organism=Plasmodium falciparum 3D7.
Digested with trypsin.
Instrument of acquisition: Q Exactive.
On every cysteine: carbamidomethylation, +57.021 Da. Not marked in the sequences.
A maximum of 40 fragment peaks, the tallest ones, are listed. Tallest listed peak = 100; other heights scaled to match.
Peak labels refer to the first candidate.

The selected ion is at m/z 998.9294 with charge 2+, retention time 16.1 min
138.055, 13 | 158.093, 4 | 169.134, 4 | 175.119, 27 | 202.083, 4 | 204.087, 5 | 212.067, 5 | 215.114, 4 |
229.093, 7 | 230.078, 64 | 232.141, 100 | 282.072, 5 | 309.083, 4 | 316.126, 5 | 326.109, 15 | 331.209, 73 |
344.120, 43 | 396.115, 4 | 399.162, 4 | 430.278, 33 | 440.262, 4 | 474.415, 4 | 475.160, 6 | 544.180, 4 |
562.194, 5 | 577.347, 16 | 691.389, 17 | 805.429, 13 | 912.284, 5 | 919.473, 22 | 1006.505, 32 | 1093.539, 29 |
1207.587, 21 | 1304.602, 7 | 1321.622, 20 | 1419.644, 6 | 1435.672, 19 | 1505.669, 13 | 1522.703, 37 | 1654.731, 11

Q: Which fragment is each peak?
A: y1 +R at 175.12, y2 +G at 232.14, y3 +V at 331.21, y4 +V at 430.28, y5 +F at 577.35, y6 +N at 691.39, y7 +N at 805.43, y8 +N at 919.47, y9 +S at 1006.51, y10 +S at 1093.54, y11 +N at 1207.59, y12 +N at 1321.62, y13 +N at 1435.67, y14 +S at 1522.70, b2 +ND at 230.08, b3 +N at 344.12, b4 +M at 475.16, b5 +S at 562.19, y1-NH3 at 158.09, y2-NH3 at 215.11, y12-NH3 at 1304.60, y14-NH3 at 1505.67, b2-H2O at 212.07, b3-H2O at 326.11, b5-H2O at 544.18, a2 at 202.08, a3 at 316.13, int NN at 229.09

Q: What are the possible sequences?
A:
  NDNMSNNNSSNNNFVVGR	very high

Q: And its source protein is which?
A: Uncharacterized protein (PF3D7_0108300, Q8I259), residues 1976 to 1993.